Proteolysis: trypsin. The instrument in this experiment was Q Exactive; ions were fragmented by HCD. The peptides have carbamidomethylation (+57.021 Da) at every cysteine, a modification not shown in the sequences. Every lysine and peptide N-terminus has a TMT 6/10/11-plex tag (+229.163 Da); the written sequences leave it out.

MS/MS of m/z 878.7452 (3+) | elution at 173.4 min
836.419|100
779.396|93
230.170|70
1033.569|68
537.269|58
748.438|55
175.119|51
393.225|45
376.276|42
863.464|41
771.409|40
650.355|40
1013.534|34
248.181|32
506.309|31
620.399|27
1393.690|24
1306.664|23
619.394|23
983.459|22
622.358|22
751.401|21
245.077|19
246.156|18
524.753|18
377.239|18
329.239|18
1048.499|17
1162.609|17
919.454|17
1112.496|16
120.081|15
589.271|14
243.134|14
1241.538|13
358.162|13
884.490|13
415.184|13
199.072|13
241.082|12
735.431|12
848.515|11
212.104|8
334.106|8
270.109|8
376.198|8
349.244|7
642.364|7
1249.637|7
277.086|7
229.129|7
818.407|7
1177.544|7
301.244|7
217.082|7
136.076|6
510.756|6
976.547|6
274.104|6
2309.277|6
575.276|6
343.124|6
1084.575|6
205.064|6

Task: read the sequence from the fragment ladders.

For precursor m/z 878.7452 and charge 3+: neutral mass 2633.214 Da.

y ions: C-terminus first, starting mass water plus a proton (19.018):
y1 175.119: +156.101 = R
y2 246.156: +71.037 = A
y3 393.225: +147.069 = F
y4 506.309: +113.084 = L/I
y5 619.394: +113.085 = L/I
y6 748.438: +129.044 = E
y7 863.464: +115.026 = D
y8 976.547: +113.083 = L/I
y9 1033.569: +57.022 = G
y10 1162.609: +129.040 = E
y11 1249.637: +87.028 = S
y12 1306.664: +57.027 = G
y13 1393.690: +87.026 = S
Step from the last y ion to MH+: 1240.53 = residues left unassigned

Series: b; read from: N-terminus; start: a proton (1.007):
b1 377.239: +376.232 = F with the terminal +229.16
b2 537.269: +160.030 = C(+57.02)
b3 650.355: +113.086 = L/I
b4 779.396: +129.041 = E
b5 836.419: +57.023 = G
b6 983.459: +147.040 = M(+15.99)
b7 1112.496: +129.037 = E
b8 1241.538: +129.042 = E

It matches FCLEGM[Oxidation]EESGSEGLDELIFAR, which is 2633.219 Da by calculation. The masses do not tell L from I, so that choice is not read from the ladders.

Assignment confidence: 99%
Interpreted peaks:
836.419  b5
779.396  b4
230.170  cleaved tag
1033.569  y9
537.269  b2
748.438  y6
175.119  y1
393.225  y3
863.464  y7
650.355  b3
506.309  y4
1393.690  y13
1306.664  y12
619.394  y5
983.459  b6
622.358  a3
751.401  a4
245.077  internal-DE
246.156  y2
377.239  b1
1048.499  b7-CH4SO
1162.609  y10
919.454  b6-CH4SO
1112.496  b7
120.081  F immonium
243.134  internal-LE
1241.538  b8
358.162  internal-LDE
415.184  internal-EGLD
199.072  internal-ES-H2O
334.106  internal-EGM[Oxidation]
376.198  y3-NH3
349.244  a1
1249.637  y11
277.086  internal-M[Oxidation]E
229.129  y2-NH3
818.407  b5-H2O
1177.544  b8-CH4SO
217.082  internal-ES
976.547  y8
274.104  internal-ESG
205.064  internal-GM[Oxidation]